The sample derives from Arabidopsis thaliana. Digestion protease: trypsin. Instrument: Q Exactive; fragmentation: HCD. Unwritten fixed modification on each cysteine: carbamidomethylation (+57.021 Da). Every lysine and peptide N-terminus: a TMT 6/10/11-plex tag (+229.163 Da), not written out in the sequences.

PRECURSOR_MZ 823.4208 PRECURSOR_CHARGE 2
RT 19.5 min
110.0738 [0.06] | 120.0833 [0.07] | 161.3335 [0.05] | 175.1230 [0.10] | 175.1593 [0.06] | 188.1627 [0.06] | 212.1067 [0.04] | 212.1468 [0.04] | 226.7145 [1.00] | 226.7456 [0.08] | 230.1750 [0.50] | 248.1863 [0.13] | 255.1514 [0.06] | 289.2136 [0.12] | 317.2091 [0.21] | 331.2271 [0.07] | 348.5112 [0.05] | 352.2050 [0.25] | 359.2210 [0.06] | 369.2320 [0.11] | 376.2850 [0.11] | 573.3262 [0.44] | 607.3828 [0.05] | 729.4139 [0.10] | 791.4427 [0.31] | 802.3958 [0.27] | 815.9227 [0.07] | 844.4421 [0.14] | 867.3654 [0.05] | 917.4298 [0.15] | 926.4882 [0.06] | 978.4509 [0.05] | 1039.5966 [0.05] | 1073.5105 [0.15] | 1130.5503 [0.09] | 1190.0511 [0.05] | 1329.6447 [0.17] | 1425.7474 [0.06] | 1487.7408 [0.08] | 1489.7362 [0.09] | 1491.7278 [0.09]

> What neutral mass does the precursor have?
Neutral mass = 2 × (m/z − 1.00728) = 1644.827 Da.

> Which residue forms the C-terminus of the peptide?
Arginine, written R.

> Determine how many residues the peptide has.
Residue count: 14.

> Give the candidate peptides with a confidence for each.
* SPSLDDGGDGFPPR, probability 99%

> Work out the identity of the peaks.
120.0833 [F immonium], 175.1230 [y1], 230.1750 [intact tag], 255.1514 [y2-NH3], 289.2136 [a1], 317.2091 [b1], 352.2050 [y3-NH3], 369.2320 [y3], 573.3262 [y5], 729.4139 [b5], 802.3958 [y8], 844.4421 [b6], 917.4298 [y9], 1073.5105 [b9], 1329.6447 [y13]

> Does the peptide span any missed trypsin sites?
None present.